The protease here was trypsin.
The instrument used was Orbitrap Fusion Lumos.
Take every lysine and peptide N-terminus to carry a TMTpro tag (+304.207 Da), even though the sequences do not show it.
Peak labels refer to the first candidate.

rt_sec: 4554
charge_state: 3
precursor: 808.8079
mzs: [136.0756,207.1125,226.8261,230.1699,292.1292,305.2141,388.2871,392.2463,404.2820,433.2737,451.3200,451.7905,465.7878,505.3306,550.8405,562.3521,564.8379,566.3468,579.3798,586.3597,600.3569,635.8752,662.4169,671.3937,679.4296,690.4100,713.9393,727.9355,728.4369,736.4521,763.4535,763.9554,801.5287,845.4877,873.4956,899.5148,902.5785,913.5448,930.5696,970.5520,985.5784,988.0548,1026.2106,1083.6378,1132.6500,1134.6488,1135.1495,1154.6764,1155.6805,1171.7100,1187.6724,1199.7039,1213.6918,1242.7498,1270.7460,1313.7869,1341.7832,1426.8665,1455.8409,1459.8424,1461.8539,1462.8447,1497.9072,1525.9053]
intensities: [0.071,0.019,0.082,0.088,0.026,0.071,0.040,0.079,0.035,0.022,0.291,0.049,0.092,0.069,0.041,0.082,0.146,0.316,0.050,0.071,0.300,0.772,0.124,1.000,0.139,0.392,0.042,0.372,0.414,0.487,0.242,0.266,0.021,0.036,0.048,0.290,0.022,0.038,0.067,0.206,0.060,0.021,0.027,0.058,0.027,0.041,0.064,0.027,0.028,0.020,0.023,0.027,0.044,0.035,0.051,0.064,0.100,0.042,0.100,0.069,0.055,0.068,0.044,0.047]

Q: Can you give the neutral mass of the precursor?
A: 2423.402 Da [(m/z − 1.00728) × 3].

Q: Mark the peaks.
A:
451.3200 y1+ +K
566.3468 y2+ +D
679.4296 y3+ +L
736.4521 y4+ +G
899.5148 y5+ +Y
970.5520 y6+ +A
1083.6378 y7+ +L
1154.6764 y8+ +A
801.5287 b4+
930.5696 b5+ +E
465.7878 b5++
564.8379 b7++ +PT
1199.7039 b8+ +A
600.3569 b8++
1270.7460 b9+ +A
635.8752 b9++
1341.7832 b10+ +A
671.3937 b10++
727.9355 b11++ +L
1525.9053 b12+ +A
763.4535 b12++
873.4956 b14++ +YG
913.5448 b5-NH3+
902.5785 a5+
1171.7100 a8+
1242.7498 a9+
1313.7869 a10+
1497.9072 a12+
292.1292 int(AYG)
136.0756 Y immonium
305.2141 whole tag
728.4369 b11++ isotope
763.9554 b12++ isotope
1155.6805 y8+ isotope

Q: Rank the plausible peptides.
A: {"RIINEPTAAALAYGLDK": "99%"}

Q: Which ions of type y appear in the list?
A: y1, y2, y3, y4, y5, y6, y7 and y8.

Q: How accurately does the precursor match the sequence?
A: The calculated m/z comes out at 808.8084, for an error of -0.6 ppm.